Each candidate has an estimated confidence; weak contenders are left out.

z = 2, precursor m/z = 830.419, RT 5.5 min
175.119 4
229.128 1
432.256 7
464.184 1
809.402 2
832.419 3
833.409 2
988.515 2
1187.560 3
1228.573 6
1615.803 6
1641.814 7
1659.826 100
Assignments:
- y1, 175.119
- y4, 432.256
- y8, 832.419
- y9, 988.515
- b12, 1228.573
- y2-NH3, 229.128
- y11-NH3, 1187.560
- p, 1659.826
Top hit: TGPSLSERPTSDSVAR [0.90]
PTMs: none
Calculated monoisotopic mass: 1658.8224 Da
Intensity explained: 88%
Bonds covered: 4 of 15
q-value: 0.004
Residues whose order the peaks leave open: T1-E7, P9-D12, S13-A15

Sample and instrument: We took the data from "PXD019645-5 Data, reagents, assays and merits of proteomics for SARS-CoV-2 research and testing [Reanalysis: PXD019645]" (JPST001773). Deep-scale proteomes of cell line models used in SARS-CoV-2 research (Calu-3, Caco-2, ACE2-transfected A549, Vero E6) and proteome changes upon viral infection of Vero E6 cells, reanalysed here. Proteolysis: trypsin. Acquired on Orbitrap Fusion Lumos.